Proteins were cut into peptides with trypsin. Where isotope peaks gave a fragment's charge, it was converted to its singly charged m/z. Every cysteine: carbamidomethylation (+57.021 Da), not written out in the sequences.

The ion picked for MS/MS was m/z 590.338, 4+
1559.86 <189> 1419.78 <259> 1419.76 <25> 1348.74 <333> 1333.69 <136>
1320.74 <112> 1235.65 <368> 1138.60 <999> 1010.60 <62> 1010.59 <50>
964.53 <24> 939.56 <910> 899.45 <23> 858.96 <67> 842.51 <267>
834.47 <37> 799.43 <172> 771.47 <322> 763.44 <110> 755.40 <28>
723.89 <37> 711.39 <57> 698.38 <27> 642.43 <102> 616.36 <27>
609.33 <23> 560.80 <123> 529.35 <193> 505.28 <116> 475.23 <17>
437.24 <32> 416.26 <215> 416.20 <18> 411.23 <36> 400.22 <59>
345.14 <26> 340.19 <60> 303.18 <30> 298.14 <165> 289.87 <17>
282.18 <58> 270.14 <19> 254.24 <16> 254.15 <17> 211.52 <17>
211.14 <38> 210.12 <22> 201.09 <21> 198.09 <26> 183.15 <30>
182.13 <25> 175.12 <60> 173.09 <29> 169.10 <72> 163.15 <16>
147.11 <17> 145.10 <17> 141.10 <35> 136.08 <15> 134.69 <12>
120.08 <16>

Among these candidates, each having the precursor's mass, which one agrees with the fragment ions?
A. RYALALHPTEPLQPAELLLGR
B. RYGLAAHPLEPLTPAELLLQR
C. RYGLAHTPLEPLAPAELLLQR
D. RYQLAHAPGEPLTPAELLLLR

The answer is RYGLAHTPLEPLAPAELLLQR, option C.

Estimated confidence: secure
Peak annotations: 175.12: y1 +R; 303.18: y2 +Q; 416.26: y3 +L; 529.35: y4 +L; 642.43: y5 +L; 771.47: y6 +E; 842.51: y7 +A; 939.56: y8 +P; 1010.60: y9 +A; 698.38: b6; 799.43: b7 +T; 400.22: b7²⁺; 505.28: b9²⁺ +PL; 1138.60: b10 +E; 1235.65: b11 +P; 1348.74: b12 +L; 1419.78: b13 +A; 858.96: b16²⁺ +PAE; 560.80: b10-H2O²⁺; 609.33: b11-H2O²⁺; 1320.74: a12; 141.10: int. AP-CO; 169.10: int. AP; 173.09: int. AE-CO; 183.15: int. PL-CO; 201.09: int. AE; 211.14: int. PL; 282.18: int. PLA; 298.14: int. PAE; 340.19: int. PLE; 411.23: int. EPLA; 437.24: int. PLEP; 136.08: imm Y